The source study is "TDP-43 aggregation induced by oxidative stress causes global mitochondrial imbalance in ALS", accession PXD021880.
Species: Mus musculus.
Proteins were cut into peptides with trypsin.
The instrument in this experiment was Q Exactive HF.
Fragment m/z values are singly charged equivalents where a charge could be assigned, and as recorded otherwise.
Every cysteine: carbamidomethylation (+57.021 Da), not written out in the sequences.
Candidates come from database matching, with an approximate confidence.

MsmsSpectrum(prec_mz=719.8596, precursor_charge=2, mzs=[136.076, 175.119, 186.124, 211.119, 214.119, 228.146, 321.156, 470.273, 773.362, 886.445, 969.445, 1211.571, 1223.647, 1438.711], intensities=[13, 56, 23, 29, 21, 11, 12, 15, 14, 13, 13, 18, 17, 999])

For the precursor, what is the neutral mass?
M = (m/z − 1.00728) × 2 = 1437.705 Da.

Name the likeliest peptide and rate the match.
{"ARLECE(me)INTYR": "probable, 90%"}

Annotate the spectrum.
y1 = 175.12 | y7 = 969.45 | y9 = 1211.57 | b2 = 228.15 | b4 = 470.27 | b6 = 773.36 | b7 = 886.45 | y2-NH3 = 321.16 | b2-NH3 = 211.12 | p = 1438.71 | imm Y = 136.08

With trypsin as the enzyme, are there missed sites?
The sequence shows 1: after R2.

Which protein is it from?
Keratin, type I cuticular Ha1 (Krt31, Q61765), residues 347 to 357 (other genes whose proteins hold it: 4).

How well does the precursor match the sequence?
Computed m/z 719.8590, giving +0.8 ppm error.

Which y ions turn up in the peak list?
y1, y7 and y9.